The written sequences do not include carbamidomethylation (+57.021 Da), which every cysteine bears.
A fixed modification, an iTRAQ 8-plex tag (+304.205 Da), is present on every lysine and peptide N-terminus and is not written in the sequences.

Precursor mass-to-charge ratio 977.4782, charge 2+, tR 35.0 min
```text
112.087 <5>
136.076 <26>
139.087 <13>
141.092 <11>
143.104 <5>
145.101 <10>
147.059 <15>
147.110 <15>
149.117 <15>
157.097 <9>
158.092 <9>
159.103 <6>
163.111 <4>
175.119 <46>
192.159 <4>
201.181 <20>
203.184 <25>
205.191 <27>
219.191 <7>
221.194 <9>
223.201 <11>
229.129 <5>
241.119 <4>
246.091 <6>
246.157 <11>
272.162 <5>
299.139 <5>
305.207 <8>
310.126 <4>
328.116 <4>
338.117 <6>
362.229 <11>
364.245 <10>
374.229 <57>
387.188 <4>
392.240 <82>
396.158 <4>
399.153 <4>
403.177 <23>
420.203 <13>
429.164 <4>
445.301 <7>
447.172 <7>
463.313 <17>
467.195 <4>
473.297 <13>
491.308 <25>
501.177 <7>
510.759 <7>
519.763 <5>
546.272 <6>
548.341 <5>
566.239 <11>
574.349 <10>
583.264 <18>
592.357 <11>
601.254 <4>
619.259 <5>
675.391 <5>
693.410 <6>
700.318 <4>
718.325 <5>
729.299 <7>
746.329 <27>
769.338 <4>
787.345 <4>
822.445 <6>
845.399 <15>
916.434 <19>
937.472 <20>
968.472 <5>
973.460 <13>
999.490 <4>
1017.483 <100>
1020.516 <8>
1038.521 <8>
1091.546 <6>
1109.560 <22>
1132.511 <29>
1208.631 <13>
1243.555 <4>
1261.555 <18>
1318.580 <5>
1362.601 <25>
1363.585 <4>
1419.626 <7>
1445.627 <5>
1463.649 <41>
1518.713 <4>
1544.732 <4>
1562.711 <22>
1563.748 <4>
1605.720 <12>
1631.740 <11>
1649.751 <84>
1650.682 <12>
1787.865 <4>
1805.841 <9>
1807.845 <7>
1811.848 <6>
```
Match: SVTTEDTALYYCAR (confidence 0.99)
Elemental formula: C77[13C]7H132N21[15N]O29S; Calculated mass: 1952.9456 Da; Intensity explained: 48%; Order not shown by the fragments: L9-C12
Interpreted peaks:
- 112.087: immonium R-NH3
- 136.076: immonium Y
- 158.092: y1-NH3
- 175.119: y1
- 229.129: y2-NH3
- 246.157: y2
- 364.245: a1
- 392.240: b1
- 447.172: internal-TTED
- 463.313: a2
- 473.297: b2-H2O
- 491.308: b2
- 574.349: b3-H2O
- 592.357: b3
- 675.391: b4-H2O
- 693.410: b4
- 822.445: b5
- 845.399: y6
- 916.434: y7
- 937.472: b6
- 968.472: precursor-H2O^2
- 1017.483: y8
- 1020.516: b7-H2O
- 1038.521: b7
- 1091.546: b8-H2O
- 1109.560: b8
- 1132.511: y9
- 1243.555: y10-H2O
- 1261.555: y10
- 1362.601: y11
- 1445.627: y12-H2O
- 1463.649: y12
- 1562.711: y13

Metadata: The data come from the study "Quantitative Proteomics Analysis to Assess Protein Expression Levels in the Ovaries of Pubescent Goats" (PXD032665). Source organism: Capra hircus. Sample conditions: strain: Anhui white goat; material: ovary; itraq mix: prepubertal and pubertal ovaries. enzyme=trypsin. Mass spectrometer: Q Exactive HF.